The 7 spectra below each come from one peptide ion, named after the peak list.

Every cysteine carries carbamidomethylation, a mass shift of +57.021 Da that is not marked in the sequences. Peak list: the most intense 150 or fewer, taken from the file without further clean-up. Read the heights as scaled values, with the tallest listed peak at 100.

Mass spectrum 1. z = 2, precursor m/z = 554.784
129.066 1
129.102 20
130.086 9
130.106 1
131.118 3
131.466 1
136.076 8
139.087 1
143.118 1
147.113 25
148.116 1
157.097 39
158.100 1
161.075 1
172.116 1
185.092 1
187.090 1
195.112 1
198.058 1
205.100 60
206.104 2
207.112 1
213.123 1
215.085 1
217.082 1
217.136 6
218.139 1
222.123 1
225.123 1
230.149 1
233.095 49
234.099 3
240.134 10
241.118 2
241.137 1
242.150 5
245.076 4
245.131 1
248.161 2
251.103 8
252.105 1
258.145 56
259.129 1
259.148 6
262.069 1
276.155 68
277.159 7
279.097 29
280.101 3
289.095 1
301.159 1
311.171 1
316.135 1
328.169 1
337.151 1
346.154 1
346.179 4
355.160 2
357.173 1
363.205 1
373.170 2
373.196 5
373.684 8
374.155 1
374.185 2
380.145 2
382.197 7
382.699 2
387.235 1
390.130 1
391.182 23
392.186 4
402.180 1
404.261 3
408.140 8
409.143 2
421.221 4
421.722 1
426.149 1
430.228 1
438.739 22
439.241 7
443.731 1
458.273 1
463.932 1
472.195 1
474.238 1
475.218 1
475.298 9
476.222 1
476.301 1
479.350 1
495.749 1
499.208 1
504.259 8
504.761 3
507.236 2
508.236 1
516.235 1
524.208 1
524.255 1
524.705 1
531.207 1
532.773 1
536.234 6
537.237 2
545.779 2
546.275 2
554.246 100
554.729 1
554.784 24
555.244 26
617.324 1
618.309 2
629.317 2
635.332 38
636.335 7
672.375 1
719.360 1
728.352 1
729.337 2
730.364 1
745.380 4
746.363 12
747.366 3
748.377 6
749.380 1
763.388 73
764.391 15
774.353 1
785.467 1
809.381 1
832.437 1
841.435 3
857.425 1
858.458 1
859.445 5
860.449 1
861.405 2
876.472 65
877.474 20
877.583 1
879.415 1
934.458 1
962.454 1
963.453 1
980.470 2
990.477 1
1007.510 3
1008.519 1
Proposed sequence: TMIQCARTK (high)
Modified residues: only the fixed ones | Elemental formula: C44H81N15O14S2 | Intensity explained: 53% | Neutral mass: 1107.553 Da | Residues whose order the peaks leave open: none
Fragment matches: 763.388 -> y6; 876.472 -> y7; 205.100 -> a2; 233.095 -> b2; 635.332 -> y5; 147.113 -> y1; 554.784 -> precursor(2+); 438.739 -> y7(2+); 129.102 -> y1-H2O; 877.474 -> y7+i; 764.391 -> y6+i; 746.363 -> y6-NH3; 475.298 -> y4; 130.086 -> y1-NH3; 504.259 -> y8(2+); 373.684 -> y6-NH3(2+); 382.197 -> y6(2+); 439.241 -> y7(2+)+i; 636.335 -> y5+i; 217.136 -> MI-CO internal; 242.150 -> IQ internal; 859.445 -> y7-NH3; 373.196 -> y6-H2O(2+); 745.380 -> y6-H2O; 346.179 -> b3; 504.761 -> y8(2+)+i; 1007.510 -> y8; 234.099 -> b2+i; 404.261 -> y3; 747.366 -> y6-NH3+i; 206.104 -> a2+i; 546.275 -> precursor-NH3(2+); 248.161 -> y2; 861.405 -> b7; 382.699 -> y6(2+)+i; 374.185 -> y6-NH3(2+)+i; 545.779 -> precursor-H2O(2+); 962.454 -> b8; 328.169 -> b3-H2O; 245.131 -> MI internal; 858.458 -> y7-H2O; 148.116 -> y1+i; 476.301 -> y4+i; 215.085 -> b2-H2O; 402.180 -> IQC internal; 430.228 -> y7-NH3(2+); 458.273 -> y4-NH3; 934.458 -> a8; 860.449 -> y7-NH3+i; 495.749 -> y8-NH3(2+); 230.149 -> y2-H2O; 130.106 -> y1-H2O+i; 617.324 -> y5-H2O; 1008.519 -> y8+i; 516.235 -> QCAR internal; 474.238 -> b4; 289.095 -> QC internal; 990.477 -> y8-NH3; 218.139 -> MI-CO internal+i; 963.453 -> b8+i; 387.235 -> y3-NH3

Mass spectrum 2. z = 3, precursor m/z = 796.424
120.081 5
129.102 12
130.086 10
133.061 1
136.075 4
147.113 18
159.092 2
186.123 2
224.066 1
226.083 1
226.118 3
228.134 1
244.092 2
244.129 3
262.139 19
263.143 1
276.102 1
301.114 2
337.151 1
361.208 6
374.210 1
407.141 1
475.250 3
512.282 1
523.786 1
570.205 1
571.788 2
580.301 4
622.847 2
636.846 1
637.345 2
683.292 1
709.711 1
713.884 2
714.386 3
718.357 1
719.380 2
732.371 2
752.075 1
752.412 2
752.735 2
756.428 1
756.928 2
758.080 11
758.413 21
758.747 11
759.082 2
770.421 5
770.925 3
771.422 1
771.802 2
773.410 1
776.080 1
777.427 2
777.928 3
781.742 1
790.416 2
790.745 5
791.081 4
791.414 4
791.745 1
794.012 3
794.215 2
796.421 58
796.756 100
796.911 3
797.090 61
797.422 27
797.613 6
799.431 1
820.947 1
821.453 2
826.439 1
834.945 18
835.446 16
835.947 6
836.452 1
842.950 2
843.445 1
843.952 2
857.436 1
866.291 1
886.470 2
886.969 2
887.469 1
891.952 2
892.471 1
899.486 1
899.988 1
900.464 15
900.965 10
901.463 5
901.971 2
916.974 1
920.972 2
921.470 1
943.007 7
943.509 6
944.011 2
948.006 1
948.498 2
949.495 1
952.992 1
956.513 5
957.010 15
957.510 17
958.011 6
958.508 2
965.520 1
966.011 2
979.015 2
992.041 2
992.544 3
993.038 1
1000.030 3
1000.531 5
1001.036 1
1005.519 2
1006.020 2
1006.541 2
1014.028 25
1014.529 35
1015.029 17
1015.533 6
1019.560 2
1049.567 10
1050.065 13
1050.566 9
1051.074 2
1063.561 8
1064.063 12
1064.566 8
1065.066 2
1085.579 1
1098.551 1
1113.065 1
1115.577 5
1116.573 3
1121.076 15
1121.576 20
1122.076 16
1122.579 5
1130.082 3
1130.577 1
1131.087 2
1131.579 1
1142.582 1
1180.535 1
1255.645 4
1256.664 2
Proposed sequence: DQGLTRAFRNIPGIEMLNVDK (high)
Modified residues: none | Elemental formula: C103H171N31O32S | Intensity explained: 80% | Neutral mass: 2386.250 Da | Residues whose order the peaks leave open: L4-N10, P12-G13
Fragment matches: 796.756 -> precursor(3+)+i; 797.090 -> precursor(3+)+2i; 796.421 -> precursor(3+); 1014.529 -> b18(2+)+i; 797.422 -> precursor(3+)+3i; 1014.028 -> b18(2+); 758.413 -> y20(3+)+i; 1121.576 -> b20(2+)+i; 262.139 -> y2; 834.945 -> b15(2+); 147.113 -> y1; 1015.029 -> b18(2+)+2i; 957.510 -> b17(2+)+i; 835.446 -> b15(2+)+i; 1122.076 -> b20(2+)+2i; 1121.076 -> b20(2+); 900.464 -> b16(2+); 957.010 -> b17(2+); 129.102 -> y1-H2O; 1064.063 -> y19-NH3(2+); 758.747 -> y20(3+)+2i; 758.080 -> y20(3+); 900.965 -> b16(2+)+i; 130.086 -> y1-NH3; 1064.566 -> y19-NH3(2+)+i; 1063.561 -> b19(2+); 835.947 -> b15(2+)+2i; 958.011 -> b17(2+)+2i; 1015.533 -> b18(2+)+3i; 361.208 -> y3; 1122.579 -> b20(2+)+3i; 120.081 -> imm F; 901.463 -> b16(2+)+2i; 1115.577 -> y10; 790.745 -> precursor-NH3(3+); 770.421 -> b14(2+); 791.414 -> precursor-NH3(3+)+2i; 1255.645 -> b11-NH3; 791.081 -> precursor-NH3(3+)+i; 580.301 -> b10(2+); 770.925 -> b14(2+)+i; 1116.573 -> y10+i; 714.386 -> b13(2+)+i; 475.250 -> y4; 244.129 -> y2-H2O; 790.416 -> precursor-H2O(3+); 713.884 -> b13(2+); 244.092 -> b2; 1005.519 -> b18-NH3(2+); 759.082 -> y20(3+)+3i; 637.345 -> b11(2+)+i; 1065.066 -> y19-NH3(2+)+2i; 1006.020 -> b18-NH3(2+)+i; 901.971 -> b16(2+)+3i; 948.498 -> b17-NH3(2+); 958.508 -> b17(2+)+3i; 979.015 -> y17-NH3(2+); 891.952 -> b16-NH3(2+); 719.380 -> y6; 571.788 -> b10-NH3(2+); 301.114 -> b3; 263.143 -> y2+i; 791.745 -> precursor-NH3(3+)+3i; 228.134 -> NI internal; 771.422 -> b14(2+)+2i; 636.846 -> b11(2+); 1098.551 -> y10-NH3; 836.452 -> b15(2+)+3i; 948.006 -> b17-H2O(2+); 226.083 -> b2-H2O

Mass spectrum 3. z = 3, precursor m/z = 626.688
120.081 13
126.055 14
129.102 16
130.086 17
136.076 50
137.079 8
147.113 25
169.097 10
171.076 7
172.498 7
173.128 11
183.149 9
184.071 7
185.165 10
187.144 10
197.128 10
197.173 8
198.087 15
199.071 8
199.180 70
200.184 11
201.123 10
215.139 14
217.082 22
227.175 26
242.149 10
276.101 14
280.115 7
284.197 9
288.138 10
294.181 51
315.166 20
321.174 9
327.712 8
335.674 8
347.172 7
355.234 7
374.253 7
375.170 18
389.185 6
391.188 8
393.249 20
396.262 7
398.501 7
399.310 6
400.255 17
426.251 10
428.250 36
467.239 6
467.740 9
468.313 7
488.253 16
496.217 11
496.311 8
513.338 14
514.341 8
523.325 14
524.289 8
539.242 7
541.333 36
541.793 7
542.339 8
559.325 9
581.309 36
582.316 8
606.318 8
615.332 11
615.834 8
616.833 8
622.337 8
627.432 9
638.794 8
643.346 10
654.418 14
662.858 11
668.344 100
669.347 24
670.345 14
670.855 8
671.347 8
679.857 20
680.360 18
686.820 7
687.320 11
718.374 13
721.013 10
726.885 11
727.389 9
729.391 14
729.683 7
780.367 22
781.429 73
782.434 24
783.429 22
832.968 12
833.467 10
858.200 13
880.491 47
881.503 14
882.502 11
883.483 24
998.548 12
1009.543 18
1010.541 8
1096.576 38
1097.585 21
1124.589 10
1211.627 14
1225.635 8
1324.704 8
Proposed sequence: ILGSGLLQSEVLSGMVFK (high)
Modified residues: none | Elemental formula: C85H144N20O25S | Intensity explained: 58% | Neutral mass: 1877.042 Da | Residues whose order the peaks leave open: S4-G5
Fragment matches: 668.344 -> y6; 781.429 -> y7; 199.180 -> a2; 294.181 -> y2; 880.491 -> y8; 1096.576 -> y10; 581.309 -> y5; 428.250 -> b5; 541.333 -> b6; 227.175 -> b2; 147.113 -> y1; 782.434 -> y7+i; 669.347 -> y6+i; 217.082 -> SE internal; 1097.585 -> y10+i; 315.166 -> LGSG internal; 393.249 -> y3; 1009.543 -> y9; 375.170 -> SGMV internal; 400.255 -> a5; 130.086 -> y1-NH3; 129.102 -> y1-H2O; 670.345 -> y6+2i; 276.101 -> SGM internal; 523.325 -> b6-H2O; 654.418 -> b7; 513.338 -> a6; 120.081 -> imm F; 998.548 -> b10; 200.184 -> a2+i; 173.128 -> LS-CO internal; 242.149 -> LQ internal; 197.128 -> y3(2+); 201.123 -> LS internal; 288.138 -> GMV internal; 284.197 -> b3; 514.341 -> a6+i; 671.347 -> y6+3i; 524.289 -> y4; 582.316 -> y5+i; 1010.541 -> y9+i; 199.071 -> SE-H2O internal; 542.339 -> b6+i; 355.234 -> LLQ internal; 389.185 -> LSGM internal

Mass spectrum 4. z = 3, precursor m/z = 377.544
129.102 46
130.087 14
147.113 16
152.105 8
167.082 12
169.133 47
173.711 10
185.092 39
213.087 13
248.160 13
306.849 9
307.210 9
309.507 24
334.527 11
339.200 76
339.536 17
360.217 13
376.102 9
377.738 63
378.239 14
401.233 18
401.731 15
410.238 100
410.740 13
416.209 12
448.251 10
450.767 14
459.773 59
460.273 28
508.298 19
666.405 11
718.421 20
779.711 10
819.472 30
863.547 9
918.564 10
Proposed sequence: DPVTGKRETK (high)
Modified residues: none | Elemental formula: C47H83N15O17 | Intensity explained: 67% | Neutral mass: 1129.610 Da | Residues whose order the peaks leave open: G5-E8
Fragment matches: 410.238 -> y7(2+); 339.200 -> y9(3+); 459.773 -> y8(2+); 129.102 -> y1-H2O; 185.092 -> a2; 819.472 -> y7; 460.273 -> y8(2+)+i; 718.421 -> y6; 508.298 -> y9(2+); 401.233 -> y7-H2O(2+); 339.536 -> y9(3+)+i; 147.113 -> y1; 401.731 -> y7-H2O(2+)+i; 130.087 -> y1-NH3; 450.767 -> y8-H2O(2+); 213.087 -> b2; 248.160 -> y2; 410.740 -> y7(2+)+i; 306.849 -> y8(3+)

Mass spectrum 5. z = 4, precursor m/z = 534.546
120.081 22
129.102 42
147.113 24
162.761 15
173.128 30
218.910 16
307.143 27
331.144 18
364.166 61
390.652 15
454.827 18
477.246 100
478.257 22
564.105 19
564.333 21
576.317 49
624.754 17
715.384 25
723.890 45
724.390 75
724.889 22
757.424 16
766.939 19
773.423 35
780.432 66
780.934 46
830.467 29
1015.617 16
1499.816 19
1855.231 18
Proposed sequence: LSLTRNGKKEDFGLVLGCK (fairly high)
Modified residues: only the fixed ones | Elemental formula: C93H159N27O28S | Intensity explained: 68% | Neutral mass: 2134.155 Da | Residues whose order the peaks leave open: L1-E10, D11-G13
Fragment matches: 477.246 -> y4; 724.390 -> b13(2+)+i; 780.432 -> b14(2+); 364.166 -> y3; 576.317 -> y5; 780.934 -> b14(2+)+i; 723.890 -> b13(2+); 129.102 -> y1-H2O; 173.128 -> a2; 307.143 -> y2; 147.113 -> y1; 724.889 -> b13(2+)+2i; 120.081 -> imm F; 564.333 -> b10(2+); 331.144 -> LGC internal

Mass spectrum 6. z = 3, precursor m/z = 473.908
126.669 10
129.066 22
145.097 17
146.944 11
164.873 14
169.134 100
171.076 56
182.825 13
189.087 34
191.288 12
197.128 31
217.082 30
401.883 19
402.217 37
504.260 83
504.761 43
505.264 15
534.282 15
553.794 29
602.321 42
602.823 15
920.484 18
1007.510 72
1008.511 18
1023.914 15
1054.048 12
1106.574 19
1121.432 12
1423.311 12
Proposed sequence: TDPVSCLIRACK (fairly high)
Modified residues: only the fixed ones | Elemental formula: C58H102N18O19S2 | Intensity explained: 71% | Neutral mass: 1418.702 Da | Residues whose order the peaks leave open: T1-D2, C6-I8, R9-K12
Fragment matches: 169.134 -> PV-CO internal; 504.260 -> y8(2+); 1007.510 -> y8; 504.761 -> y8(2+)+i; 602.321 -> y10(2+); 189.087 -> a2; 197.128 -> PV internal; 217.082 -> b2; 553.794 -> y9(2+); 1106.574 -> y9; 401.883 -> y10(3+); 920.484 -> y7; 1008.511 -> y8+i; 505.264 -> y8(2+)+2i; 534.282 -> y4; 602.823 -> y10(2+)+i

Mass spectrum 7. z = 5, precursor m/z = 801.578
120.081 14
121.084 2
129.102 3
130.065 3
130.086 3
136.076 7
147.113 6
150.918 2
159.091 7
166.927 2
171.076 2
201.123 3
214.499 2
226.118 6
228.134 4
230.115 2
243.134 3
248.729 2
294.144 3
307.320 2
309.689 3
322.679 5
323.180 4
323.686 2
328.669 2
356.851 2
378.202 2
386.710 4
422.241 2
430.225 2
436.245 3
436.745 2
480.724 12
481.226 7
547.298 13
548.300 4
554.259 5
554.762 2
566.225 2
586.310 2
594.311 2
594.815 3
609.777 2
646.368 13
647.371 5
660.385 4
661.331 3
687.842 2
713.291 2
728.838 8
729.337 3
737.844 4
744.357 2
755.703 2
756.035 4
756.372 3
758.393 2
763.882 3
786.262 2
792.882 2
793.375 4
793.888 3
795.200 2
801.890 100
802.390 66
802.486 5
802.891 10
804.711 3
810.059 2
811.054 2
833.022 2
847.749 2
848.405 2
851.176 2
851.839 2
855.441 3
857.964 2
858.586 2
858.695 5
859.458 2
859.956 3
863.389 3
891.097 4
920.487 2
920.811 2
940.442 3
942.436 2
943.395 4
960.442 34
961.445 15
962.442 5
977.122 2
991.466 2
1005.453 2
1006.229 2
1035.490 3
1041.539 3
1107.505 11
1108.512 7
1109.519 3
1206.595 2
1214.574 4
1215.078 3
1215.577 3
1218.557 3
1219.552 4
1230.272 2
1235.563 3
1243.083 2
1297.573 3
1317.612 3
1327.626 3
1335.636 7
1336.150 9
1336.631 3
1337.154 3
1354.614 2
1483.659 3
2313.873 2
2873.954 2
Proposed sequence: RKFDVPQSTQWFDGWRETYLEVQFPSDHEFTK (fairly high)
Modified residues: none | Elemental formula: C185H259N47O54 | Intensity explained: 42% | Neutral mass: 4002.854 Da | Residues whose order the peaks leave open: R1-D4, P6-Q7, S8-Q10, W11-T18, S26-D27, H28-T31
Fragment matches: 960.442 -> y8; 961.445 -> y8+i; 120.081 -> imm F; 646.368 -> b5; 547.298 -> b4; 480.724 -> y8(2+); 1107.505 -> y9; 159.091 -> imm W; 136.076 -> imm Y; 1108.512 -> y9+i; 481.226 -> y8(2+)+i; 1335.636 -> b21(2+); 147.113 -> y1; 226.118 -> PQ internal; 554.259 -> y9(2+); 962.442 -> y8+2i; 647.371 -> b5+i; 756.035 -> b18(3+)+i; 1219.552 -> y10-NH3+i; 228.134 -> VQ internal; 1214.574 -> b19(2+); 548.300 -> b4+i; 756.372 -> b18(3+)+2i; 1218.557 -> y10-NH3; 1215.078 -> b19(2+)+i; 1235.563 -> y10; 1215.577 -> b19(2+)+2i; 661.331 -> y5; 1041.539 -> b9-H2O; 1109.519 -> y9+2i; 436.245 -> b7(2+); 863.389 -> y7; 243.134 -> LE internal; 1317.612 -> y11-NH3; 130.086 -> y1-NH3; 594.815 -> b10(2+)+i; 129.102 -> y1-H2O; 594.311 -> b10(2+); 609.777 -> y10-NH3(2+); 942.436 -> y8-H2O; 810.059 -> b19(3+); 755.703 -> b18(3+); 847.749 -> b20(3+); 713.291 -> PSDHEF internal; 554.762 -> y9(2+)+i; 378.202 -> y3-NH3; 436.745 -> b7(2+)+i; 121.084 -> imm F+i; 230.115 -> TQ internal

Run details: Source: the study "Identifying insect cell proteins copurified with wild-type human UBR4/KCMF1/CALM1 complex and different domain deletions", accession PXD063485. The biological material was derived from Trichoplusia ni. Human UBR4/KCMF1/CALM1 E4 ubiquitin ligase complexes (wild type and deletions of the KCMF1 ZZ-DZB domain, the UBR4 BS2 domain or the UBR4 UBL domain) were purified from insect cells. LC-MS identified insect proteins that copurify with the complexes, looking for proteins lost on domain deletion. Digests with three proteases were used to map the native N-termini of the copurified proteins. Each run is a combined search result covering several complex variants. Experimental condition: strain: High Five cells; material: purified recombinant human UBR4/KCMF1/CALM1 complex with copurified insect proteins; extract: HisTrap affinity and size-exclusion purification. The proteins had been digested by trypsin. Measured on Orbitrap Exploris 480 (HCD).